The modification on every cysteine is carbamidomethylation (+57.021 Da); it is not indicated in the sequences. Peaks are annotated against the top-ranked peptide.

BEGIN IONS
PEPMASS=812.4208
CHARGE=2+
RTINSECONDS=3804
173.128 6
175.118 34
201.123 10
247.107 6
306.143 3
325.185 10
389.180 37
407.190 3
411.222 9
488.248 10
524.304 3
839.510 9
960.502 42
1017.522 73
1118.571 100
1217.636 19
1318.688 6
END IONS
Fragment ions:
173.13 int. TV-CO
175.12 y1
201.12 int. TV
306.14 b3
389.18 b4-H2O
407.19 b4
488.25 b5-H2O
960.50 y8
1017.52 y9
1118.57 y10
1217.64 y11
1318.69 y12
Candidates:
1) AAYTVTGPWNVAAFR | 90%
Mods: none
Precursor error: +4.0 ppm
Explained intensity: 90%
Bonds covered: 6 of 14
Residues the ladder does not order: A1-Y3, P8-F14

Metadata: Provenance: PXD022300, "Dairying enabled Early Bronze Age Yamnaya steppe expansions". Experimental condition: organism: Homo sapiens; material: dental calculus (ancient). The protease used was trypsin. Tandem mass spectra were obtained on Q Exactive HF.